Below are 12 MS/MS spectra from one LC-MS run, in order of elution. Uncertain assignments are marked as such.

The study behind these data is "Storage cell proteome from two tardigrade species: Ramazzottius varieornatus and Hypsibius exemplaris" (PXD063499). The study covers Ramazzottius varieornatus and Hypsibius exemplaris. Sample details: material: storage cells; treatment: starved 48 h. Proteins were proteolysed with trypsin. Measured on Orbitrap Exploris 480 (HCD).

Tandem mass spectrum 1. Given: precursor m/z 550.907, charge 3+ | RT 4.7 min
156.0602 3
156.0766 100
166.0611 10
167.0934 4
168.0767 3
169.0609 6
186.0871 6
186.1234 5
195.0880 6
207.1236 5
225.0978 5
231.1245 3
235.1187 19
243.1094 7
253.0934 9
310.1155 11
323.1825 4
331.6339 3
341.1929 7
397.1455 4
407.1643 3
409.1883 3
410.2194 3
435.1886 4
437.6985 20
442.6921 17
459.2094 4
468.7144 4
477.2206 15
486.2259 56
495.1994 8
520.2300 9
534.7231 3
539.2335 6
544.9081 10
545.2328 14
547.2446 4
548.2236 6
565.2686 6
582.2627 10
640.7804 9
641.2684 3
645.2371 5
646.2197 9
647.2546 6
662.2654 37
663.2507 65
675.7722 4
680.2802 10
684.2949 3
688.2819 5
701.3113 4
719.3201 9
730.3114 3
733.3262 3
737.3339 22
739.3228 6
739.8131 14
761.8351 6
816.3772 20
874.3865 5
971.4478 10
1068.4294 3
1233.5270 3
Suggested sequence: QGGQGHDPHGDSHGKH
Estimated probability: 0.95
Peak identities:
  156.0766 y1
  341.1929 y3
  737.3339 y7
  874.3865 y8
  437.6985 y8++
  971.4478 y9
  486.2259 y9++
  640.7804 y12++
  733.3262 y14++
  761.8351 y15++
  186.0871 b2
  243.1094 b3
  680.2802 b7
  323.1825 y3-H2O
  719.3201 y7-H2O
  477.2206 y9-H2O++
  168.0767 b2-H2O
  169.0609 b2-NH3
  225.0978 b3-H2O
  547.2446 b6-H2O
  548.2236 b6-NH3
  662.2654 b7-H2O
  663.2507 b7-NH3
  331.6339 b7-H2O++
  1068.4294 b11-H2O
  534.7231 b11-H2O++
  647.2546 b13-NH3++
  675.7722 b14-NH3++
  739.3228 b15-H2O++
  739.8131 b15-NH3++
  544.9081 p-H2O+++
  545.2328 p-NH3+++
  167.0934 internal GH-CO
  186.1234 internal GK
  195.0880 internal GH
  207.1236 internal PH-CO
  235.1187 internal PH
  253.0934 internal HD
  310.1155 internal GHD
  397.1455 internal HGDS

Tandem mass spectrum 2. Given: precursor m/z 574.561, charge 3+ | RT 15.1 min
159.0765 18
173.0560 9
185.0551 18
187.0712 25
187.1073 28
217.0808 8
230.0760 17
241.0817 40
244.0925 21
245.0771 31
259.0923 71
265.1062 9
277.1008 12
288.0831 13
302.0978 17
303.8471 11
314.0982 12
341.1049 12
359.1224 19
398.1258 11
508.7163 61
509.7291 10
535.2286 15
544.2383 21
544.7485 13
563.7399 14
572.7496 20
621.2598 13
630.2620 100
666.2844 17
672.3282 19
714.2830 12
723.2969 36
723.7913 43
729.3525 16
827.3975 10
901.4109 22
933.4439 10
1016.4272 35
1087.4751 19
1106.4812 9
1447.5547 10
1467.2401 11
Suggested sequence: KGKDDGAGGDDAGDADEE
Estimated probability: 0.90
Peak identities:
  277.1008 y2
  672.3282 b7
  729.3525 b8
  901.4109 b10
  1016.4272 b11
  508.7163 b11++
  1087.4751 b12
  544.2383 b12++
  572.7496 b13++
  630.2620 b14++
  723.2969 b16++
  259.0923 y2-H2O
  535.2286 b12-H2O++
  563.7399 b13-H2O++
  621.2598 b14-H2O++
  714.2830 b16-H2O++
  159.0765 internal DA-CO
  173.0560 internal DG
  187.0712 internal DA
  217.0808 internal DE-CO
  230.0760 internal GGD
  244.0925 internal DGA
  245.0771 internal DE
  288.0831 internal DDG
  302.0978 internal DDA
  359.1224 internal DDGA

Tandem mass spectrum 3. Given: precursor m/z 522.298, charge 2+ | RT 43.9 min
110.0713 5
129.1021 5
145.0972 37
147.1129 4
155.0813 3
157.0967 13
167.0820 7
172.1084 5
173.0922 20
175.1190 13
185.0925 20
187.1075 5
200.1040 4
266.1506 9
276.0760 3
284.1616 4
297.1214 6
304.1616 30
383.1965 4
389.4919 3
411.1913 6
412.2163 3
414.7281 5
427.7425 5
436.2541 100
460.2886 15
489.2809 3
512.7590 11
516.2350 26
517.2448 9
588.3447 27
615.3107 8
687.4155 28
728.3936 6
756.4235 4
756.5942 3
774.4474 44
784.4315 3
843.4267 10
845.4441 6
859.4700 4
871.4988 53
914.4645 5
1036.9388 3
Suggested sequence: TAPSVQSVVR
Estimated probability: 0.95
Peak identities:
  175.1190 y1
  460.2886 y4
  588.3447 y5
  687.4155 y6
  774.4474 y7
  871.4988 y8
  436.2541 y8++
  173.0922 b2
  427.7425 y8-NH3++
  155.0813 b2-H2O
  145.0972 a2
  157.0967 internal PS-CO
  167.0820 internal PS-H2O
  185.0925 internal PS
  187.1075 internal SV
  266.1506 internal PSV-H2O
  284.1616 internal PSV
  412.2163 internal PSVQ

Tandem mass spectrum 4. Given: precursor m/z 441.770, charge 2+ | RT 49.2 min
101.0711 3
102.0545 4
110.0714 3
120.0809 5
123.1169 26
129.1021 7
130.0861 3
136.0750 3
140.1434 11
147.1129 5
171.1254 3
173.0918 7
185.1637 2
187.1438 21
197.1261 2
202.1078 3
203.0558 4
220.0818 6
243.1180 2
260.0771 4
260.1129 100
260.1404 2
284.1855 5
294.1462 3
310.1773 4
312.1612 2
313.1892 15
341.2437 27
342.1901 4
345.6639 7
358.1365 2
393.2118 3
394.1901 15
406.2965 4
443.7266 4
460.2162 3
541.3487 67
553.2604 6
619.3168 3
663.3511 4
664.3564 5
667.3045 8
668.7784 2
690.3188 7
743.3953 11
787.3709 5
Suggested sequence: none found

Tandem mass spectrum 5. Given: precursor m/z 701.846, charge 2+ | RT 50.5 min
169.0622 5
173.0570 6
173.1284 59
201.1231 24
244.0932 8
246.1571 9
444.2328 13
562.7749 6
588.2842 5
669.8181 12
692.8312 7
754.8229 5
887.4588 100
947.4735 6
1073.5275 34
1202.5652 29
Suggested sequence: SIEGEPSQLSEAR
Estimated probability: 0.90
Peak identities:
  246.1571 y2
  887.4588 y8
  444.2328 y8++
  1073.5275 y10
  1202.5652 y11
  201.1231 b2
  173.1284 a2

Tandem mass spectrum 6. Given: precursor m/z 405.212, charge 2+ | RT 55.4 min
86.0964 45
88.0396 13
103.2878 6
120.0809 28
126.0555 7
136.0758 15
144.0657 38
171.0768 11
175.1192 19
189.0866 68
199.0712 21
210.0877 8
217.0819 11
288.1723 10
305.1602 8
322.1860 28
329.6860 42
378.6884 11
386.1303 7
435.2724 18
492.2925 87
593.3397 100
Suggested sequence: DTTGIFR
Estimated probability: 0.90
Peak identities:
  175.1192 y1
  322.1860 y2
  435.2724 y3
  492.2925 y4
  593.3397 y5
  217.0819 b2
  305.1602 y2-NH3
  288.1723 y5-H2O++
  199.0712 b2-H2O
  88.0396 a1
  189.0866 a2
  86.0964 imm L/I
  120.0809 imm F

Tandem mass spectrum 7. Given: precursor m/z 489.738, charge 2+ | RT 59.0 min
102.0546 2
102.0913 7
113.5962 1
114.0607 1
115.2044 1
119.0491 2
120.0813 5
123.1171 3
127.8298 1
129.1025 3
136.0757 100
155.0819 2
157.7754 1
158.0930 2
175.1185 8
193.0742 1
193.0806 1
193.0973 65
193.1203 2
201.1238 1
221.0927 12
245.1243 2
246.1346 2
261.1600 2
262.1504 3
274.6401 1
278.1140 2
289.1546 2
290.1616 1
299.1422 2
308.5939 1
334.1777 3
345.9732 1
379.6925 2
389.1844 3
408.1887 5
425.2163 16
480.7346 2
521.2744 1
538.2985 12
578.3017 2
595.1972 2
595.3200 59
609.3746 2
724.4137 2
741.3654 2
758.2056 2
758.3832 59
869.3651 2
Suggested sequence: GYYGLYSR
Estimated probability: 0.98
Peak identities:
  175.1185 y1
  262.1504 y2
  425.2163 y3
  538.2985 y4
  595.3200 y5
  758.3832 y6
  379.6925 y6++
  221.0927 b2
  158.0930 y1-NH3
  245.1243 y2-NH3
  408.1887 y3-NH3
  521.2744 y4-NH3
  578.3017 y5-NH3
  289.1546 y5-H2O++
  741.3654 y6-NH3
  193.0973 a2
  480.7346 p-H2O++
  334.1777 internal YGL
  136.0757 imm Y

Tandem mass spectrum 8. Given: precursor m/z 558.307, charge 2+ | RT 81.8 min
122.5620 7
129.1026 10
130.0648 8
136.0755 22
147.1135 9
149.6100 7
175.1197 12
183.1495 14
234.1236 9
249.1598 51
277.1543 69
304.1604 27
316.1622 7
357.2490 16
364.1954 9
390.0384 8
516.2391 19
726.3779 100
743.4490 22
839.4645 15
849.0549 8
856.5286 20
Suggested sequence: IYIPLPDER
Estimated probability: 0.85
Lower-ranked matches: another sequence or form - 0.15
Peak identities:
  175.1197 y1
  304.1604 y2
  516.2391 y4
  726.3779 y6
  839.4645 y7
  277.1543 b2
  249.1598 a2
  136.0755 imm Y

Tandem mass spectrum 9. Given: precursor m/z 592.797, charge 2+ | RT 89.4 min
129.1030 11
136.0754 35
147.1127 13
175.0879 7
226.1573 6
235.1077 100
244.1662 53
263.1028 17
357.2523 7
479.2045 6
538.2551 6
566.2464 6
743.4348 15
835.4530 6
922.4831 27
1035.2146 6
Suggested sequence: DFSDSIYIPK
Estimated probability: 0.90
Peak identities:
  147.1127 y1
  244.1662 y2
  357.2523 y3
  835.4530 y7
  922.4831 y8
  263.1028 b2
  129.1030 y1-H2O
  226.1573 y2-H2O
  235.1077 a2
  136.0754 imm Y

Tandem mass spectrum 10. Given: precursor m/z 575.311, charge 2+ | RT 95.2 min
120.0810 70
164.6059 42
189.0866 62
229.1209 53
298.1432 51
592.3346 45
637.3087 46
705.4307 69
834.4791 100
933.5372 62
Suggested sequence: DTVELFNLAK
Estimated probability: 0.90
Peak identities:
  592.3346 y5
  705.4307 y6
  834.4791 y7
  933.5372 y8
  298.1432 b3-H2O
  189.0866 a2
  120.0810 imm F

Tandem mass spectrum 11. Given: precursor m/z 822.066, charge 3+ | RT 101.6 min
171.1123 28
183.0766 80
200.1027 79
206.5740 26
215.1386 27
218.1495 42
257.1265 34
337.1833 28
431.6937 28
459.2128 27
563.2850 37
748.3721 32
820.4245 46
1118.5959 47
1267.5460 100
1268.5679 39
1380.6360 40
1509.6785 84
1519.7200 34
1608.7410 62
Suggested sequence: unidentified

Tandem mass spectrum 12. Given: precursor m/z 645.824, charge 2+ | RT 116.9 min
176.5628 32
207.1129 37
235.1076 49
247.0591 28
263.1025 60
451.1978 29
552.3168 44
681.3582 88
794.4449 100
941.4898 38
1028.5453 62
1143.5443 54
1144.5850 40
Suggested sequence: FDSFLEYLTR
Estimated probability: 0.90
Peak identities:
  552.3168 y4
  681.3582 y5
  794.4449 y6
  1028.5453 y8
  263.1025 b2
  235.1076 a2